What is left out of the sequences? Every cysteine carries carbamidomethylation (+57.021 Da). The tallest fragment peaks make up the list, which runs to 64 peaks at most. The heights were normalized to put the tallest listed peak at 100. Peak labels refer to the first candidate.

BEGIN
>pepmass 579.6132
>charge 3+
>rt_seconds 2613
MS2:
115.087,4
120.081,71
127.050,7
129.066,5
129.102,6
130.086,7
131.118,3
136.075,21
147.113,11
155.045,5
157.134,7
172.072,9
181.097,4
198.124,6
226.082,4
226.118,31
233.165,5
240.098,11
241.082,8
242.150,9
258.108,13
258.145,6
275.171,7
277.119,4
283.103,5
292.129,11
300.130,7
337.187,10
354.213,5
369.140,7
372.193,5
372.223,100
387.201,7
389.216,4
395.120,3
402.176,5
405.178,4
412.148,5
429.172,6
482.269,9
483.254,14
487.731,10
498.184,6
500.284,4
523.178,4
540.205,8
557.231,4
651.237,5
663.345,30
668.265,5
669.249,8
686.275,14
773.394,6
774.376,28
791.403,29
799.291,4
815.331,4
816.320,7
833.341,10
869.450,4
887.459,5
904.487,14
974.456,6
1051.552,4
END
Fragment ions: 120.08 imm F, 129.10 y(1)-H2O, 130.09 y(1)-NH3, 136.08 imm Y, 147.11 y(1), 155.05 b(2)-NH3, 172.07 b(2), 198.12 int(QP-CO), 226.12 int(QP), 240.10 int(QE-H2O), 242.15 int(LQ), 258.11 int(QE), 258.15 y(2)-NH3, 275.17 y(2), 277.12 int(EF), 283.10 b(3)-NH3, 292.13 int(QY), 300.13 b(3), 354.21 y(3)-H2O, 372.22 y(3), 389.22 int(FLQ), 405.18 int(QEF), 412.15 b(4)-NH3, 429.17 b(4), 482.27 y(4)-H2O, 483.25 y(4)-NH3, 500.28 y(4), 540.21 b(5)-NH3, 557.23 b(5), 663.35 y(5), 668.27 b(6)-H2O, 669.25 b(6)-NH3, 686.28 b(6), 774.38 y(6)-NH3, 791.40 y(6), 815.33 b(7)-H2O, 816.32 b(7)-NH3, 833.34 b(7), 887.46 y(7)-NH3, 904.49 y(7), 1051.55 y(8)
Ranking:
  GNQEQEFLQYQPQK (confidence 0.99)
Calculated monoisotopic mass: 1735.8166 Da; From protein: Glycinin G3 (GY3, P11828); Neutral mass: 1735.818 Da; Specificity: one end was not made by the enzyme; Residues the ladder does not order: G1-N2

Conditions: Experimental condition: organism: Glycine max; material: soybean protein isolate; extract: alkaline extraction, acid precipitation, soluble at pH 7.2, ultrafiltration 3 kDa. The protease used was trypsin. Data were collected with HCD fragmentation on Orbitrap Exploris 480.